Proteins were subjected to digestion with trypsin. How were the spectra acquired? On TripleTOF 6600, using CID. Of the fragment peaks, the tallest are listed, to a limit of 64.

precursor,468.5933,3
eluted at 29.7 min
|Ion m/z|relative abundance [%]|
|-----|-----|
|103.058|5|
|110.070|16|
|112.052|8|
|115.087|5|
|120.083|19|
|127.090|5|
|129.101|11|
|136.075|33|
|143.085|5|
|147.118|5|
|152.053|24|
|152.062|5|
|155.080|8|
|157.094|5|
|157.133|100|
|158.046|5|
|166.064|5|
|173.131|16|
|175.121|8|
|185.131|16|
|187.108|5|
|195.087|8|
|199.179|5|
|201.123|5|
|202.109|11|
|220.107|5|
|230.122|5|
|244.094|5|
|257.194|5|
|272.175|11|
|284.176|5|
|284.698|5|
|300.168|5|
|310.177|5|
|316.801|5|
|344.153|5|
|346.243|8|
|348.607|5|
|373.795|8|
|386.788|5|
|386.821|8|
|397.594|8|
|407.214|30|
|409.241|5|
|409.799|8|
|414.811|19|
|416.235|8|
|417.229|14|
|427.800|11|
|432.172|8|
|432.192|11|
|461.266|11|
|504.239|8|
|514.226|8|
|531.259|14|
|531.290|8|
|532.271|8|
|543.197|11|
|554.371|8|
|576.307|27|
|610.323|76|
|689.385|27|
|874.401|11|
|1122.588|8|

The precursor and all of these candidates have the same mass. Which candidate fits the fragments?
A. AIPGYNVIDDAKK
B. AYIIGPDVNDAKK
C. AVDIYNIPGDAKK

Candidate A: AIPGYNVIDDAKK. b and y ions matched to peaks: 8 for A, 3 for B and 3 for C.

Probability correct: 0.99
Peak labels:
147.118: y(1) +K
346.243: y(3) +AK
461.266: y(4) +D
576.307: y(5) +D
689.385: y(6) +I
1122.588: y(10)
610.323: y(11) 2+ +P
407.214: y(11) 3+
185.131: b(2) +AI
129.101: y(1)-H2O
257.194: y(2)-H2O
157.133: a(2)
344.153: int. IDD
432.192: int. PGYN
531.259: int. PGYNV
136.075: immonium Y
532.271: int. PGYNV iso1